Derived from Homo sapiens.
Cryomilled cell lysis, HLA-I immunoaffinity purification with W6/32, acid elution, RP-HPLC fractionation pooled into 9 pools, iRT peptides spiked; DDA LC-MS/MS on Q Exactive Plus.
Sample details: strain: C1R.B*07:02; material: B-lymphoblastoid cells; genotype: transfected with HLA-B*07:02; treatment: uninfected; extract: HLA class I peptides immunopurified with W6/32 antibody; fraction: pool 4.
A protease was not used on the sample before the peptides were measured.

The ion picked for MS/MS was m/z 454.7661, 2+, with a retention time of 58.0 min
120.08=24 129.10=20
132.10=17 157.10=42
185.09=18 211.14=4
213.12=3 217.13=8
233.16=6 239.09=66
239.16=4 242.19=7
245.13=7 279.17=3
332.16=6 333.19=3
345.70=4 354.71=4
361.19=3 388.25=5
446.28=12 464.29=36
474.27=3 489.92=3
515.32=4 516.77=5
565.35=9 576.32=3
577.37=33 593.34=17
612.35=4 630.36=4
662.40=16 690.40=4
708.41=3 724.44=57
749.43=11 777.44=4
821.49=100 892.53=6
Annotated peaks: y_1 132.10; y_2 279.17; y_4 464.29; y_5 577.37; y_6 724.44; y_7 821.49; b_2 185.09; b_3 332.16; b_6 630.36; y_4-H2O 446.28; b_6-H2O 612.35; a_2 157.10; int(PF-CO) 217.13; int(LK) 242.19; int(PF) 245.13; int(KGF) 333.19; int(PFLKGF) 690.40
Putative IDs:
* SPFLKGFL | 99%
PTMs: none
Formula: C46H69N9O10
Calculated monoisotopic mass: 907.5167 Da
Explained intensity: 61%
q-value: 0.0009
Source protein: SLC35A4 upstream open reading frame protein (SLC35A4, L0R6Q1)
Protein positions: 45-52
Measured neutral mass: 907.518 Da
Residues whose order the peaks leave open: K5-G6